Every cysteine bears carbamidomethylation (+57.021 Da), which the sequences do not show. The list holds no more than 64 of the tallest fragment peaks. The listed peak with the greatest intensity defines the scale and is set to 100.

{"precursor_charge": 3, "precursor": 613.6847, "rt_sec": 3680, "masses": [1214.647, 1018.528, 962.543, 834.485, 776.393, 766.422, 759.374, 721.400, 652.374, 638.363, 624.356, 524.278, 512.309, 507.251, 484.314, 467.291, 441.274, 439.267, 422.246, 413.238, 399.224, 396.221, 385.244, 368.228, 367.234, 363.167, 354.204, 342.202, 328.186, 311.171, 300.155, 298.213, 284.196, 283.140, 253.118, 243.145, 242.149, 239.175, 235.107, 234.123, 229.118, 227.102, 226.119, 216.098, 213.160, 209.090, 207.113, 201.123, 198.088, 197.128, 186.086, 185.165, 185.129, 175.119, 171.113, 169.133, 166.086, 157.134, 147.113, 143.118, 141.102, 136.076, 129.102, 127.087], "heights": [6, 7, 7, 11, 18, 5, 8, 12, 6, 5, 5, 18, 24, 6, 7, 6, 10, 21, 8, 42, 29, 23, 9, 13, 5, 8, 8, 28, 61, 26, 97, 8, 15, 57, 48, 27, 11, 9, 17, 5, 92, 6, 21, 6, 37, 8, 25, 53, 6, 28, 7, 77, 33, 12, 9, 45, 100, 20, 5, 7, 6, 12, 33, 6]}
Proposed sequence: VLDLAIPVNKPGQLQSF
Assignment confidence: 99%
Modified residues: none
Chemical formula: C85H139N21O24
Monoisotopic mass: 1838.0302 Da
Intensity explained: 53%
Bond coverage: 9 of 16
Measured neutral mass: 1838.032 Da
Specificity: one end was not made by the enzyme
Order not shown by the fragments: V1-L2, P7-V8, N9-K10, P11-Q15
Identified fragments: 166.086 is y1, 185.165 is a2, 213.160 is b2, 235.107 is y2-H2O, 253.118 is y2, 283.140 is internal PGQ, 298.213 is internal LAI, 300.155 is internal DLA, 311.171 is internal PVN, 328.186 is b3, 342.202 is internal LDL, 363.167 is y3-H2O, 396.221 is internal PGQL, 413.238 is internal LDLA, 439.267 is internal PVNK, 441.274 is b4, 484.314 is a5, 512.309 is b5, 524.278 is internal PGQLQ, 776.393 is y7, 1018.528 is y9, 1214.647 is y11

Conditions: enzyme=trypsin. Note that fragmentation was by HCD.